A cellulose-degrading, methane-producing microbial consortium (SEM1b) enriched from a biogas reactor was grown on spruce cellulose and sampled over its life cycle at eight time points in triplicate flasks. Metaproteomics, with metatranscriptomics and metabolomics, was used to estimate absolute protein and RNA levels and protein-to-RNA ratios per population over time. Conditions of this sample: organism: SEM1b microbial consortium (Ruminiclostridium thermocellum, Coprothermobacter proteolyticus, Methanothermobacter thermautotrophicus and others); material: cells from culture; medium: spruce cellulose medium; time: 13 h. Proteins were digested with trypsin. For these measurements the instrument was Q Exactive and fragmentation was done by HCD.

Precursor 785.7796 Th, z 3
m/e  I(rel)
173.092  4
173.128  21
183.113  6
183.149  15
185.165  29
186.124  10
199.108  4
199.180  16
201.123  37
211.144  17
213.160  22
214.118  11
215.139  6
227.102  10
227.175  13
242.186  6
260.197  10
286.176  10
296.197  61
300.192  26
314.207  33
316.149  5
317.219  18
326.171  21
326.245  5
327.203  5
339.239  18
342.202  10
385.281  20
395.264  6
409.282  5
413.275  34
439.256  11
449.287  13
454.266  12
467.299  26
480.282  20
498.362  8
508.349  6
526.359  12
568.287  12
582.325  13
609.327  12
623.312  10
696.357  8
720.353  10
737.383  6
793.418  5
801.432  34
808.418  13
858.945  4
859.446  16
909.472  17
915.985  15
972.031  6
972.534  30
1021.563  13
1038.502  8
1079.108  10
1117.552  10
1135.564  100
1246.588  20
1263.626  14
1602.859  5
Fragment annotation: 260.197 = y(2) +LK, 317.219 = y(3) +G, 480.282 = y(4) +Y, 609.327 = y(5) +E, 737.383 = y(6) +Q, 808.418 = y(7) +A, 909.472 = y(8) +T, 1038.502 = y(9) +E, 1135.564 = y(10) +P, 568.287 = y(10) 2+, 1263.626 = y(11) +Q, 696.357 = y(12) 2+ +K, 801.432 = y(14) 2+ +PL, 858.945 = y(15) 2+ +D, 972.031 = y(17) 2+ +LI, 1021.563 = y(18) 2+ +V, 201.123 = b(2) +LS, 314.207 = b(3) +L, 413.275 = b(4) +V, 526.359 = b(5) +L, 242.186 = y(2)-H2O, 300.192 = y(3)-NH3, 720.353 = y(6)-NH3, 1117.552 = y(10)-H2O, 1246.588 = y(11)-NH3, 623.312 = y(11)-H2O 2+, 183.113 = b(2)-H2O, 296.197 = b(3)-H2O, 395.264 = b(4)-H2O, 508.349 = b(5)-H2O, 173.128 = a(2), 385.281 = a(4), 498.362 = a(5), 173.092 = internal TA, 183.149 = internal PL-CO, 185.165 = internal LV-CO, 199.108 = internal PE-CO, 199.180 = internal LI-CO, 211.144 = internal PL, 213.160 = internal LV, 227.102 = internal PE, 227.175 = internal LI, 326.171 = internal IDP, 326.245 = internal LVL, 339.239 = internal PLK, 342.202 = internal LID, 439.256 = internal LIDP, 454.266 = internal DPLK, 467.299 = internal PLKQ
Best hit: LSLVLIDPLKQPETAQEYGLK - very high
Monoisotopic mass: 2354.3097 Da | Precursor error: +3.1 ppm | Backbone bonds with an ion: 17 of 20 | Protein match: Thioredoxin-like fold domain-containing protein (COPRO5265_1167, B5Y9M8) | Protein positions: 62-82 | Taxon: Coprothermobacter proteolyticus | Neutral mass: 2354.317 Da | Order not shown by the fragments: L1-S2, P8-L9, L20-K21